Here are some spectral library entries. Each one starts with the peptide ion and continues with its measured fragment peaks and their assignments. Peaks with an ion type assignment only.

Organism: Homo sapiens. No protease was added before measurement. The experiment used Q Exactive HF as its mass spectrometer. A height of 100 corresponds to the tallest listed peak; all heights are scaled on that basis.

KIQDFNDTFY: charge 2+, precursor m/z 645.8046
120.081[100] imm(F)
136.076[28] imm(Y)
182.081[24] y1
329.150[12] y2
352.234[3] b3-H2O
370.246[5] b3
485.271[5] b4
861.408[10] b7
944.443[19] b8-H2O
962.452[8] b8
Confidence: 99%

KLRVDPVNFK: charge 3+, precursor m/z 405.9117
86.097[55] imm(L/I)
120.081[100] imm(F)
129.103[93] y1-H2O
130.087[35] y1-NH3
147.113[40] y1
294.181[17] y2
306.695[10] b5++
311.171[22] internal PVN
371.206[14] internal RVD
391.195[10] y3-NH3
408.225[14] y3
484.288[89] internal LRVD
595.356[58] b5-NH3
604.346[89] y5
1087.627[33] y9
Confidence: 99%